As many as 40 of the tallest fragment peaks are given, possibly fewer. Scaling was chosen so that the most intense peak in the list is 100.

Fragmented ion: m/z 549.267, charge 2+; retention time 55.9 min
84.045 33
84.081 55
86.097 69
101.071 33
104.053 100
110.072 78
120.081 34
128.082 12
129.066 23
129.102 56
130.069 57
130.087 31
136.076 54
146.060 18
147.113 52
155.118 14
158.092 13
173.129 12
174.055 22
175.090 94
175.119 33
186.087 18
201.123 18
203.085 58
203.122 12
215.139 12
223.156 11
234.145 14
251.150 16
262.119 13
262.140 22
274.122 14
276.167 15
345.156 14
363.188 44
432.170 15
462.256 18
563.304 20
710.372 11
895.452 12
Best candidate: MAANFTVTDK - 99%
Molecular formula: C47H76N12O16S; Monoisotopic mass: 1096.5223 Da; Bond coverage: 8 of 9; From protein: Clumping factor B (clfB, Q99R07); Taxon: Staphylococcus aureus; Precursor neutral mass: 1096.519 Da; Cleavage: one end was not made by the enzyme; Order not shown by the fragments: M1-A2
Fragment ions:
imm. K-NH3: 84.081
imm. M: 104.053
imm. F: 120.081
y1-H2O: 129.102
y1-NH3: 130.087
y1: 147.113
internal-AN-CO: 158.092
internal-TV-CO: 173.129
a2: 175.090
internal-AN: 186.087
internal-TV: 201.123
b2: 203.085
internal-NF: 262.119
y2: 262.140
b3: 274.122
y3: 363.188
y4: 462.256
y5: 563.304
y6: 710.372
y8: 895.452

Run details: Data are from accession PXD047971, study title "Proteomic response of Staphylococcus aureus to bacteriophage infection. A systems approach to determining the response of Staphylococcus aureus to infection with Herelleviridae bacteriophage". The sample comes from Staphylococcus aureus. The sample: strain: SA191REV (sequence type 239); material: cells; medium: LB. Protease: trypsin. Which instrument? Q Exactive HF.